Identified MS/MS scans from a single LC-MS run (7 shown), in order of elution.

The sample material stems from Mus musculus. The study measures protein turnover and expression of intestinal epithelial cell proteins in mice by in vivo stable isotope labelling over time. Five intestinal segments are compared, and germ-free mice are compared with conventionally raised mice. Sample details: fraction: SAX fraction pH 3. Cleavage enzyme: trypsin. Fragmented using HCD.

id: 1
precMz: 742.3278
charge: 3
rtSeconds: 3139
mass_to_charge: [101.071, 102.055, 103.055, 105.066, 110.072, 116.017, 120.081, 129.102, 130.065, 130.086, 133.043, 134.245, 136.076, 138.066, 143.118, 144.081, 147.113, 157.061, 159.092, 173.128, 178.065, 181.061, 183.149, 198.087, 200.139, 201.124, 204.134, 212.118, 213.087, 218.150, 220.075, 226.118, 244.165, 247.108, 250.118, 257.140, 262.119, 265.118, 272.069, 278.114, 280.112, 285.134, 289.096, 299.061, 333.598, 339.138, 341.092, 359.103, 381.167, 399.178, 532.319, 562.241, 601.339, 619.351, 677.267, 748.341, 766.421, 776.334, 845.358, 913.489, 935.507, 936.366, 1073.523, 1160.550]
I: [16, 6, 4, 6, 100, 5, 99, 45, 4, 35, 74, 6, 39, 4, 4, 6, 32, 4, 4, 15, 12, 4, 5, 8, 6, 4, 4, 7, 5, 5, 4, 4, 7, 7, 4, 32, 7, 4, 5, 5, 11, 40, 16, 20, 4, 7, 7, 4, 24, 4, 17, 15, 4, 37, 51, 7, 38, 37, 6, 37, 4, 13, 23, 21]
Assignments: y1 +K 147.11, y2 +A 218.15, y5 +GRT 532.32, y6 +S 619.35, y7 +F 766.42, y8 +F 913.49, y9 +C(+57.02) 1073.52, y10 +S 1160.55, b2 +HF 285.13, b3 +N 399.18, b4 +Y 562.24, b5 +D 677.27, b5²⁺ 339.14, b6 +V 776.33, b7 +C(+57.02) 936.37, y1-H2O 129.10, y1-NH3 130.09, y2-H2O 200.14, y2-NH3 201.12, y6-H2O 601.34, b3-H2O 381.17, a2 257.14, a6 748.34, int(NY-CO) 250.12, int(FN) 262.12, int(NY) 278.11, int(C(+57.02)Q) 289.10, imm Q 101.07, imm H 110.07, imm F 120.08, imm C(cam) 133.04, imm Y 136.08
Likeliest peptide: HFNYDVC(+57.02)QSC(+57.02)FFSGRTAK selected as M+1
Probability: 99%
PTMs: carbamidomethylation on C7 and carbamidomethylation on C10; Formula: C97H138N28O29S2

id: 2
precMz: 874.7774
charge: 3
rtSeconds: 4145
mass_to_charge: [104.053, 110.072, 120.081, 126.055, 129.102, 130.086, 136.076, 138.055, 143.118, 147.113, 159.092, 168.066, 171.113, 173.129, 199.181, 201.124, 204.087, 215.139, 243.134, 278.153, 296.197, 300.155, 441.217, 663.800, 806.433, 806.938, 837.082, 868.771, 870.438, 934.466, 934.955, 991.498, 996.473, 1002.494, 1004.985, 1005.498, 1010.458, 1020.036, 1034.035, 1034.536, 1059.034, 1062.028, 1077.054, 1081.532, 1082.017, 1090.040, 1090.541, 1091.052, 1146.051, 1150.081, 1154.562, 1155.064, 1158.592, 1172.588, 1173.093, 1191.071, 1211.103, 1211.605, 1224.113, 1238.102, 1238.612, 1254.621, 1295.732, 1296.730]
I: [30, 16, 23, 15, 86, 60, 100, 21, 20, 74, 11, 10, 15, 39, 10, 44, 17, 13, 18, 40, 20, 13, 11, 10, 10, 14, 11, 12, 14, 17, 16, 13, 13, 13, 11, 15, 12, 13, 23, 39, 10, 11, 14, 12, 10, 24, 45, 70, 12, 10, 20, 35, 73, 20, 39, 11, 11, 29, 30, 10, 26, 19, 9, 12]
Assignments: y1 +K 147.11, y2 +M 278.15, y3 +Y 441.22, y9 1010.46, y11²⁺ +C(+57.02)R 663.80, y17²⁺ 1004.99, y19²⁺ +GI 1090.04, y20²⁺ +E 1154.56, y21²⁺ +L 1211.10, y22²⁺ +S 1254.62, b2 +LS 201.12, b12 1295.73, b14²⁺ +C(+57.02)R 806.43, b19²⁺ 1034.04, b20²⁺ +N 1091.05, b21²⁺ +Y 1172.59, b22²⁺ +M 1238.10, y1-H2O 129.10, y1-NH3 130.09, y17-NH3²⁺ 996.47, y19-NH3²⁺ 1081.53, y20-NH3²⁺ 1146.05, b3-H2O 296.20, a2 173.13, prec-NH3³⁺ 868.77, int(GI-CO) 143.12, int(GI) 171.11, int(LE-CO) 215.14, int(LE) 243.13, int(LEG) 300.16, imm M 104.05, imm Y 136.08, b14²⁺ isotope 806.94, b19²⁺ isotope 1034.54, y19²⁺ isotope 1090.54, y20²⁺ isotope 1155.06, b21²⁺ isotope 1173.09, y21²⁺ isotope 1211.61, b22²⁺ isotope 1238.61, b12 isotope 1296.73
Likeliest peptide: LSLEGIVVQRAEC(+57.02)RPAASENYMK selected as M+1
Probability: 99%
PTMs: carbamidomethylation on C13; Formula: C111H185N33O36S2

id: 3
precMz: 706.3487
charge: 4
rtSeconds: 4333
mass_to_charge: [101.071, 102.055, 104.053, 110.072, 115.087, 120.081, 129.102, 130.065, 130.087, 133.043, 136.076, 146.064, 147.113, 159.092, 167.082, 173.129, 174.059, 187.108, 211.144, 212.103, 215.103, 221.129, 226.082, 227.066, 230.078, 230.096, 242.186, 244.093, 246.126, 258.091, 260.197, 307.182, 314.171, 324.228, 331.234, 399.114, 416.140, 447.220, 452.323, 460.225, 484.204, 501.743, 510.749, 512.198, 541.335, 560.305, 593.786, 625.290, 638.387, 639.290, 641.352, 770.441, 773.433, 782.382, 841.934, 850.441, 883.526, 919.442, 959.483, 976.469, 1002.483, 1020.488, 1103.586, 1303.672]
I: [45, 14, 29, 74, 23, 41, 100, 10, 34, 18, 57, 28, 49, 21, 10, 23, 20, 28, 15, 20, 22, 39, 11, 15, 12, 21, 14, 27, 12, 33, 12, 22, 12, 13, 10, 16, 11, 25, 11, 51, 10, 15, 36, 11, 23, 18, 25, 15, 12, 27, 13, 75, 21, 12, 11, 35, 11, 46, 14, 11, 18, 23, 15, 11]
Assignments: y1 +K 147.11, y2 +L 260.20, y3 +A 331.23, y6 +WQQ 773.43, y9 +SDK 1103.59, y11 +AE 1303.67, b5 641.35, b7 +YD 919.44, b7²⁺ 460.23, b8 +T 1020.49, b8²⁺ 510.75, b10²⁺ +PC(+57.02) 639.29, y1-H2O 129.10, y1-NH3 130.09, y2-H2O 242.19, b8-H2O 1002.48, b8-H2O²⁺ 501.74, imm Q 101.07, imm E 102.06, imm H 110.07, imm C(cam) 133.04, imm Y 136.08, imm W 159.09
Likeliest peptide: HYRAIYDTPC(+57.02)IQAESDKWQQALK selected as M+1
Probability: 90%
PTMs: carbamidomethylation on C10; Formula: C125H189N35O38S

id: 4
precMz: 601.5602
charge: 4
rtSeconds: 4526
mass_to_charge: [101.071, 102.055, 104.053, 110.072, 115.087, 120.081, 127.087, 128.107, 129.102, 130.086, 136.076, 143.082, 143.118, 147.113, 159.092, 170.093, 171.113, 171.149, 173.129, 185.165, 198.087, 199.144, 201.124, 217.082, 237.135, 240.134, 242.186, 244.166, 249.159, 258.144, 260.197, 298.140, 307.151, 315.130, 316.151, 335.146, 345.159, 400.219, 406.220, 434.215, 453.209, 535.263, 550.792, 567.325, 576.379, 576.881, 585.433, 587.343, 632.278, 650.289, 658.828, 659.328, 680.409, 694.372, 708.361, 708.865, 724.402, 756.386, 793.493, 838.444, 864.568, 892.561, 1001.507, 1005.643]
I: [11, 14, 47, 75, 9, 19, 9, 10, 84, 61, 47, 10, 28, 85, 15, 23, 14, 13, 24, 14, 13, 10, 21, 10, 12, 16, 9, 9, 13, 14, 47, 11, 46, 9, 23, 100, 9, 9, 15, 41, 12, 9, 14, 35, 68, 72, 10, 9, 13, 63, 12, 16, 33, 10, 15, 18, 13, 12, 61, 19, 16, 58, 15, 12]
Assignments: y1 +K 147.11, y4 +RFH 587.34, y5 +H 724.40, y6 +N 838.44, y7 +Y 1001.51, y8²⁺ +V 550.79, y10²⁺ +TD 658.83, y11²⁺ +V 708.36, b2 +LS 201.12, b3 +G 258.14, b8 756.39, y1-H2O 129.10, y1-NH3 130.09, b3-H2O 240.13, a2 173.13, int(VTD-H2O) 298.14, int(AEN) 315.13, int(VTD) 316.15, int(NMV) 345.16, imm E 102.06, imm M 104.05, imm H 110.07, imm F 120.08, imm Y 136.08, y10²⁺ isotope 659.33, y11²⁺ isotope 708.87
Likeliest peptide: LSGIAAENMVVTDVYNHRFHK selected as M+2
Probability: 99%
PTMs: none; Formula: C106H165N31O31S

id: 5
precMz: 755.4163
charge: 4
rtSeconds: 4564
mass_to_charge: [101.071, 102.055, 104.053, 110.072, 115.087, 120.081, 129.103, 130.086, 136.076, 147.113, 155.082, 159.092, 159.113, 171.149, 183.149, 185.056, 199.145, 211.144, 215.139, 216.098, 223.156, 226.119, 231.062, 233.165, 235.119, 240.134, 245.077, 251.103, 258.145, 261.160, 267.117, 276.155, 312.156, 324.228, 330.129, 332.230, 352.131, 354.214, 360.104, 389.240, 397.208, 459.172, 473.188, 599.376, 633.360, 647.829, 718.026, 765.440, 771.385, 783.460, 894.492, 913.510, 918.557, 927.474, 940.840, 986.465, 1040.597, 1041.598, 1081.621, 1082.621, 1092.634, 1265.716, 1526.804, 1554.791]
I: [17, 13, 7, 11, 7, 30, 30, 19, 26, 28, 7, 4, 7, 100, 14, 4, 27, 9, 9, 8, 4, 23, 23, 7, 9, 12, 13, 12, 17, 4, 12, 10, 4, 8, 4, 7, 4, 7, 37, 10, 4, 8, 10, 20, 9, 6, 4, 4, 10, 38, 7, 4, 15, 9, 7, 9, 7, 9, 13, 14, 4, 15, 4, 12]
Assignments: y1 +K 147.11, y2 +E 276.16, y3 +L 389.24, y5 +PL 599.38, y7 +PS 783.46, y9 +KE 1040.60, y11 +PQ 1265.72, y11²⁺ 633.36, b2 +VV 199.15, y1-H2O 129.10, y1-NH3 130.09, y2-H2O 258.15, y8-H2O 894.49, a2 171.15, int(PI-CO) 183.15, int(PI) 211.14, int(PQ) 226.12, int(DD) 231.06, int(DE) 245.08, int(PII) 324.23, int(VDD) 330.13, int(PQK) 354.21, int(DDE) 360.10, int(VDDE) 459.17, int(DDEI) 473.19, imm Q 101.07, imm E 102.06, imm F 120.08, imm Y 136.08, y9 isotope 1041.60
Likeliest peptide: VVDDEIYYFRKPIIPQKEPSPLLEK selected as M+2
Probability: 90%
PTMs: none; Formula: C142H222N32O40

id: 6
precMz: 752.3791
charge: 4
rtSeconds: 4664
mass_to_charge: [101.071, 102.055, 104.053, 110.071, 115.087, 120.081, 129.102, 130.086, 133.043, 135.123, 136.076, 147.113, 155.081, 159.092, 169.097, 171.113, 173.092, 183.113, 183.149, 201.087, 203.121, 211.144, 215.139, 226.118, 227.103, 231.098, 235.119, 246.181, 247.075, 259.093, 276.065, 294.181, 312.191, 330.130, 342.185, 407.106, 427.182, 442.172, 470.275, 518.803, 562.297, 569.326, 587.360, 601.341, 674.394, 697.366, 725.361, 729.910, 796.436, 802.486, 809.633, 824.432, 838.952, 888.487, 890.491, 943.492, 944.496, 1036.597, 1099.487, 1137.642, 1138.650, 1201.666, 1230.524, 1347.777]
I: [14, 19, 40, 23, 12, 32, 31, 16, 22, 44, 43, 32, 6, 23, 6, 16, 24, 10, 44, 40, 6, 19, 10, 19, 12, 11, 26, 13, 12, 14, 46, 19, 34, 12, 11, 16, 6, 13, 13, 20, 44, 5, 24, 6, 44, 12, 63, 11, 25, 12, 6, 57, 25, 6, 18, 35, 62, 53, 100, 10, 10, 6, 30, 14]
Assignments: y1 +K 147.11, y2 +V 246.18, y5 +PML 587.36, y5²⁺ 294.18, y7 +SK 802.49, y8²⁺ +H 470.28, y9 +P 1036.60, y9²⁺ 518.80, y10 +T 1137.64, y10²⁺ 569.33, y12 +PI 1347.78, y12²⁺ 674.39, y15²⁺ +AEE 838.95, y16²⁺ +V 888.49, b4 562.30, b5 +Y 725.36, b6 +V 824.43, b8 +C(+57.02)D 1099.49, b9 +M 1230.52, y1-H2O 129.10, y1-NH3 130.09, y13-H2O²⁺ 729.91, a5 697.37, a6 796.44, int(VA) 171.11, int(AE-CO) 173.09, int(PI-CO) 183.15, int(AE) 201.09, int(PI) 211.14, int(IT) 215.14, int(EP) 227.10, int(EE-CO) 231.10, int(PH) 235.12, int(DM) 247.08, int(EE) 259.09, int(C(+57.02)D) 276.07, int(PIT) 312.19, int(AEE) 330.13, int(PML) 342.19, int(C(+57.02)DM) 407.11, int(AEEP) 427.18, imm E 102.06, imm M 104.05, imm H 110.07, imm C(cam) 133.04, imm Y 136.08, y10 isotope 1138.65
Likeliest peptide: RYIEYVC(+57.02)DMVAEEPITPHSKPMLVK selected as M+1
Probability: 99%
PTMs: carbamidomethylation on C7; Formula: C134H213N33O39S3

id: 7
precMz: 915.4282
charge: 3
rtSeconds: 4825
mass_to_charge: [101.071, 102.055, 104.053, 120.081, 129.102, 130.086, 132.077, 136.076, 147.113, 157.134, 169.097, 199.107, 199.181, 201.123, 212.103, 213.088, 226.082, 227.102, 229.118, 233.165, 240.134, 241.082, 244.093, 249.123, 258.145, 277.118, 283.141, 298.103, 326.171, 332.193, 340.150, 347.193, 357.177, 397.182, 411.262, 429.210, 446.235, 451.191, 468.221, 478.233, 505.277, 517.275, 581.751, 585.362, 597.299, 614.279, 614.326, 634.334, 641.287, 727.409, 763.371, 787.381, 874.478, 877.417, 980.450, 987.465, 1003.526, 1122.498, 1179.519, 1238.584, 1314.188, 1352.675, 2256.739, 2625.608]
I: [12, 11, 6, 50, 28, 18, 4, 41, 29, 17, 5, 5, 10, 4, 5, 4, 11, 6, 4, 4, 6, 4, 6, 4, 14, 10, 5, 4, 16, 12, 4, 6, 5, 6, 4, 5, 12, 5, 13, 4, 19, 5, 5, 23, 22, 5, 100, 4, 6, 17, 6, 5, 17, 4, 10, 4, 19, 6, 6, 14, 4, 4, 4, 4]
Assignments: y1 +K 147.11, y3 +NA 332.19, y4 +N 446.24, y5 +A 517.28, y6 +P 614.33, y7 +L 727.41, y8 +F 874.48, y9 +E 1003.53, b5 634.33, b6 +E 763.37, b7 +N 877.42, b9 +MN 1122.50, b10 +G 1179.52, y1-H2O 129.10, y1-NH3 130.09, y2-NH3 201.12, y4-NH3 429.21, y6-NH3 597.30, b10-NH3²⁺ 581.75, int(PA) 169.10, int(EN-H2O) 226.08, int(VE) 229.12, int(EN) 244.09, int(FE-CO) 249.12, int(FE) 277.12, int(PAN) 283.14, int(LEN) 357.18, int(PANN) 397.18, int(PANNA) 468.22, imm E 102.06, imm M 104.05, imm F 120.08, imm Y 136.08
Likeliest peptide: YNSRLENMNGFEEGVEFLPANNAK selected as M+1
Probability: 98%
PTMs: none; Formula: C119H179N33O40S